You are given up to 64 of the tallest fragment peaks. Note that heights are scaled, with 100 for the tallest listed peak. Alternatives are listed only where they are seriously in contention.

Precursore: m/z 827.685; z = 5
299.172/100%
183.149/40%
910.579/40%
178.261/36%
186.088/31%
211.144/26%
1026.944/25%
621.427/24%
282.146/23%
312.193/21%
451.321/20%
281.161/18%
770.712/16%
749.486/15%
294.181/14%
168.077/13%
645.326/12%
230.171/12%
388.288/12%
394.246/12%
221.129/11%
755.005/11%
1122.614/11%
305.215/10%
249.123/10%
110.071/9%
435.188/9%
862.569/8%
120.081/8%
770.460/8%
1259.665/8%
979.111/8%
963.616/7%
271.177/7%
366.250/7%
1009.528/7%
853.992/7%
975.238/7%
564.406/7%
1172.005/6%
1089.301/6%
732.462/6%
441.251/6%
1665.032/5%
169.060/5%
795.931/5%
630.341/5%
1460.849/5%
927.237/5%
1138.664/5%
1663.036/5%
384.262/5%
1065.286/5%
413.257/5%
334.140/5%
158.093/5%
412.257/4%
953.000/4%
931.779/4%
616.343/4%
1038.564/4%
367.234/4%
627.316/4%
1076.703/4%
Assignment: QGLLPLTFADPSDYNK[TMTpro]IHPVDK[TMTpro]LTIQGLK[TMTpro]
Match probability: 0.99
Modifications: a TMTpro tag on K16, a TMTpro tag on K22 and a TMTpro tag on K29; Formula: C172[13C]21H312N40[15N]6O52; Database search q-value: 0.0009; Source protein: Aconitate hydratase, mitochondrial (Aco2, Q99KI0); Precursor neutral mass: 4133.389 Da
Ions assigned: H immonium at 110.071, F immonium at 120.081, a2 at 158.093, b2-H2O at 168.077, b2-NH3 at 169.060, LP-CO internal at 183.149, b2 at 186.088, LP internal at 211.144, TF-CO internal at 221.129, TF internal at 249.123, a3 at 271.177, b3-H2O at 281.161, b3-NH3 at 282.146, PLT-H2O internal at 294.181, b3 at 299.172, cleaved tag at 305.215, PLT internal at 312.193, FAD internal at 334.140, a4 at 384.262, b4-H2O at 394.246, b4 at 412.257, TFAD internal at 435.188, y1 at 451.321, y2 at 564.406, y3 at 621.427, PLTFAD internal at 645.326, y4-NH3 at 732.462, y4 at 749.486, y8^2 at 755.005, y5 at 862.569, y11^2 at 910.579, y16^3 at 927.237, y6 at 963.616, y12^2 at 979.111, PSDYNK[TMTpro] internal at 1009.528, y19^3 at 1026.944, b10-H2O at 1038.564, y20^3 at 1065.286, y7 at 1076.703

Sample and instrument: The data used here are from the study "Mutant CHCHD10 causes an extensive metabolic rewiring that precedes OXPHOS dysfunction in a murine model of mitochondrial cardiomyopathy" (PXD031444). Sample organism: Mus musculus. Sample conditions: material: heart. Cleaved with trypsin. Run on Orbitrap Fusion Lumos, fragmented with HCD.